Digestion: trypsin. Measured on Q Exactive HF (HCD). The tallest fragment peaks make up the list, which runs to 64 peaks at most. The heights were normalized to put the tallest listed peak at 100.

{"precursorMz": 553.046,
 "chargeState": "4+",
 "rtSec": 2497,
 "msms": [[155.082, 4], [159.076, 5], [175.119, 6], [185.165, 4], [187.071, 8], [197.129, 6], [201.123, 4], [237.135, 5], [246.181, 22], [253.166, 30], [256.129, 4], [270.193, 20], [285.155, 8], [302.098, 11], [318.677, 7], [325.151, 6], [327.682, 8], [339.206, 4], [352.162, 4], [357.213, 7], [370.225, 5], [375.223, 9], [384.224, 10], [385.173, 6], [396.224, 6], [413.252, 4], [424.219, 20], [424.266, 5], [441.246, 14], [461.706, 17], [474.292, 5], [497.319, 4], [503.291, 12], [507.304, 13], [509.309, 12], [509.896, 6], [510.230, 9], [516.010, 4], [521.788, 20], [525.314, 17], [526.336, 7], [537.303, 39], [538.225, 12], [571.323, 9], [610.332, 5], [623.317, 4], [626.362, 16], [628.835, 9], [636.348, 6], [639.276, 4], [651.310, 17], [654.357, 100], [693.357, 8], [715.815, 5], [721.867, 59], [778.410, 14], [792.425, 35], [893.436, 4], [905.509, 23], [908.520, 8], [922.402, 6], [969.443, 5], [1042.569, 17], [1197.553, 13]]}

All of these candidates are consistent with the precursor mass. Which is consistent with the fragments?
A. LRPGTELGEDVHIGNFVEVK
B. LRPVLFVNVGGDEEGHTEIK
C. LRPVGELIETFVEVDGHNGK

The answer is A. The b and y ion matches total 18 for A, 1 for B and 1 for C.

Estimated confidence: 0.99
Identified fragments: 155.08 (internal PG), 159.08 (internal GT), 175.12 (b_3-H2O 2+), 187.07 (internal GE), 237.14 (internal VH), 246.18 (y_2), 253.17 (b_2-NH3), 256.13 (internal PGT), 270.19 (b_2), 285.16 (internal IGN), 302.10 (internal GED), 318.68 (b_6-H2O 2+), 327.68 (b_6 2+), 352.16 (internal DVH), 357.21 (y_3-H2O), 375.22 (y_3), 384.22 (b_7 2+), 385.17 (internal PGTE), 424.27 (b_4), 474.29 (y_4), 497.32 (a_5), 507.30 (b_5-H2O), 521.79 (y_9 2+), 525.31 (b_5), 571.32 (y_10 2+), 626.36 (a_6), 628.84 (y_11 2+), 636.35 (b_6-H2O), 654.36 (b_6), 693.36 (y_12 2+), 721.87 (y_13 2+), 778.41 (y_14 2+), 792.43 (y_7), 905.51 (y_8), 1042.57 (y_9)